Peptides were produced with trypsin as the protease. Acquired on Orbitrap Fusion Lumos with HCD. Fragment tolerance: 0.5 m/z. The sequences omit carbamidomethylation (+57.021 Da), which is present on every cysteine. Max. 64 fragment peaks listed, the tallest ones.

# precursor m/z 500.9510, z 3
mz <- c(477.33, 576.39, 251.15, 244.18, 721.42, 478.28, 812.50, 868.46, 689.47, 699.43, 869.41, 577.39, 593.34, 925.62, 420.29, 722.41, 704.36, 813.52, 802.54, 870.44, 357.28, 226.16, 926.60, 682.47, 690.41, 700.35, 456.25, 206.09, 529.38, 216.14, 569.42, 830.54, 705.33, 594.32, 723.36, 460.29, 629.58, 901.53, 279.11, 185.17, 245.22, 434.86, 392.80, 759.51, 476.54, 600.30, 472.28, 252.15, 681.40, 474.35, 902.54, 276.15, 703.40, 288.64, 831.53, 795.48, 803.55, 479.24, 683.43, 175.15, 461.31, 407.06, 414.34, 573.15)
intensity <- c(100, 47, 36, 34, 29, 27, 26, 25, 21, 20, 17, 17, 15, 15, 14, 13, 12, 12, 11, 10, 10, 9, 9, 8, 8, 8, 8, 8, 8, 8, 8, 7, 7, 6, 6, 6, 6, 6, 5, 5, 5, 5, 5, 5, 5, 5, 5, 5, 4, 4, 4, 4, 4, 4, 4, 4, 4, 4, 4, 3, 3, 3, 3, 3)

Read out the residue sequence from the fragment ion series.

Since the precursor at m/z 500.9510 has charge 3+, its neutral mass is 1499.831 Da.

Take water plus a proton (19.018) as the start and read the y series from the C-terminus:
y1 175.15: +156.13 = R
y2 276.15: +101.00 = T
y4 420.29: +144.14 = perhaps G + S (order unknown)
y5 477.33: +57.04 = G
y6 576.39: +99.06 = V
y7 689.47: +113.08 = L/I
y8 802.54: +113.07 = L/I
y9 901.53: +98.99 = V
Remainder from the last y ion to MH+: 599.31 = unidentified residues

Take a proton (1.007) as the start and read the b series from the N-terminus:
b2 244.18: +243.17 = perhaps D + K/Q, or E + N, or G + W, or R + S (order unknown)
b3 357.28: +113.10 = L/I
b4 472.28: +115.00 = D
b5 600.30: +128.02 = K/Q
b6 699.43: +99.13 = V
b7 812.50: +113.07 = L/I
b8 925.62: +113.12 = L/I

These steps get as far as [gap 243.17]LD(K/Q)VLLVG[gap 144.14]TR, leaving the gaps open. Read L as L or I.

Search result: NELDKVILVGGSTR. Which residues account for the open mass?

- NE: calculated 243.086, observed 243.17
- GS: calculated 144.053, observed 144.14
The peptide's calculated mass is 1499.831 Da.

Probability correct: 0.99
Fragment assignments:
175.15,y1
216.14,a2
226.16,b2-H2O
244.18,b2
276.15,y2
357.28,b3
420.29,y4
460.29,y5-NH3
472.28,b4
477.33,y5
478.28,y5 isotope
573.15,y11++
576.39,y6
577.39,y6 isotope
600.30,b5
629.58,y12++
681.40,b6-H2O
682.47,b6-NH3
683.43,b6-NH3 isotope
689.47,y7
690.41,y7 isotope
699.43,b6
700.35,b6 isotope
795.48,b7-NH3
802.54,y8
803.55,y8 isotope
812.50,b7
813.52,b7 isotope
901.53,y9
925.62,b8
926.60,b8 isotope